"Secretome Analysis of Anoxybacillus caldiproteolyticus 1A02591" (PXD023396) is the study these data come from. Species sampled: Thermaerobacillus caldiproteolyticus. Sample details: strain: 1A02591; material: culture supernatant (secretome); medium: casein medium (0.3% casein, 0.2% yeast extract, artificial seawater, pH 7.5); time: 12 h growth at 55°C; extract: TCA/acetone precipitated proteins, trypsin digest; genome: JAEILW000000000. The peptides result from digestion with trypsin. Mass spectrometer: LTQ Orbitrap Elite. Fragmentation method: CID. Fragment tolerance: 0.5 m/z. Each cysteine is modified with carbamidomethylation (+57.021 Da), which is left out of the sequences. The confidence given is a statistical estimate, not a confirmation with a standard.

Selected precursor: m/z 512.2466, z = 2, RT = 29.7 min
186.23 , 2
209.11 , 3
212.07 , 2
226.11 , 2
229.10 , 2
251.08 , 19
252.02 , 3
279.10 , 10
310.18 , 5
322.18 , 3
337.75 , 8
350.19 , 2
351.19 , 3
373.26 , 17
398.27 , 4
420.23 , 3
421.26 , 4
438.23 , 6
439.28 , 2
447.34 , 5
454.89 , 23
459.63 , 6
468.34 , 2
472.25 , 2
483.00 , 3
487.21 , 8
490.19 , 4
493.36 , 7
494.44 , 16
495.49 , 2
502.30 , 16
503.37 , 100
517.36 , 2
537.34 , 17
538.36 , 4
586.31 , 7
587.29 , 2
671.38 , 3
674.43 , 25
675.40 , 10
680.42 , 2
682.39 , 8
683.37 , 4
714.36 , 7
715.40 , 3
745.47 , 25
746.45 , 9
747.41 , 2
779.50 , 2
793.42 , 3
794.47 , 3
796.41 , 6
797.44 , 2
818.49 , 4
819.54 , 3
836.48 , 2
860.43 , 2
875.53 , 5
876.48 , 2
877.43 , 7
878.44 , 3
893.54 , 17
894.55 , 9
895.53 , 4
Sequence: DYAHVQYK - confident
Modifications: none; Error: -3.4 ppm; Explained intensity: 67%; Cleavages seen: 7 of 7; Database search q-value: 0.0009; Source protein: Lipoprotein YerB (HNR31_003668, A0A7W0BZJ4); Taxon: Thermaerobacillus caldiproteolyticus; Measured neutral mass: 1022.479 Da
Fragment ions: 251.08 [a2]; 279.10 [b2]; 310.18 [y2]; 322.18 [a3]; 337.75 [y5^2+]; 350.19 [b3]; 373.26 [y6^2+]; 420.23 [y3-H2O]; 421.26 [y3-NH3]; 438.23 [y3]; 439.28 [y3 isotope]; 454.89 [y7^2+]; 487.21 [b4]; 503.37 [precursor-H2O^2+]; 537.34 [y4]; 538.36 [y4 isotope]; 586.31 [b5]; 587.29 [b5 isotope]; 674.43 [y5]; 675.40 [y5 isotope]; 714.36 [b6]; 715.40 [b6 isotope]; 745.47 [y6]; 746.45 [y6 isotope]; 860.43 [b7-NH3]; 877.43 [b7]; 878.44 [b7 isotope]